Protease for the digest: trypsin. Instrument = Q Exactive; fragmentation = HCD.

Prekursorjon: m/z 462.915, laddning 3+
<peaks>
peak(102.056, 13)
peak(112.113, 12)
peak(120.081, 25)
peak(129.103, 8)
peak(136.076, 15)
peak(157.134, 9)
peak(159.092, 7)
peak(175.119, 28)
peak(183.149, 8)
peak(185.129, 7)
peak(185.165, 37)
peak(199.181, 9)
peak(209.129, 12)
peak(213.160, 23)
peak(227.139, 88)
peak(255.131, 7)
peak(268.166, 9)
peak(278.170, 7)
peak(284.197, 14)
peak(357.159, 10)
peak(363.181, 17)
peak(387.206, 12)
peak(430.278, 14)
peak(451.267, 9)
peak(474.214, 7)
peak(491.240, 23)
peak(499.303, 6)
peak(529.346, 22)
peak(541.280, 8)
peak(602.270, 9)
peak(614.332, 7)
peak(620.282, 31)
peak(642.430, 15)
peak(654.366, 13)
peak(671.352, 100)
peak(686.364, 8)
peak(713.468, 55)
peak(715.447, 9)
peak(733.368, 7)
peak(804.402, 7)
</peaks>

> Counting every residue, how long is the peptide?
Its length is 12 residues.

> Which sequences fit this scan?
LIC(cam)PVAIEQGMR (99%)

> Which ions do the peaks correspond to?
175.119	y1
363.181	y3
491.240	y4
620.282	y5
733.368	y6
804.402	y7
387.206	b3
654.366	b6
474.214	y4-17
602.270	y5-18
199.181	a2
268.166	int. PVA
284.197	int. VAI
357.159	int. C(cam)PV
102.056	imm. E

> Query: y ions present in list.
y1, y3, y4, y5, y6 and y7.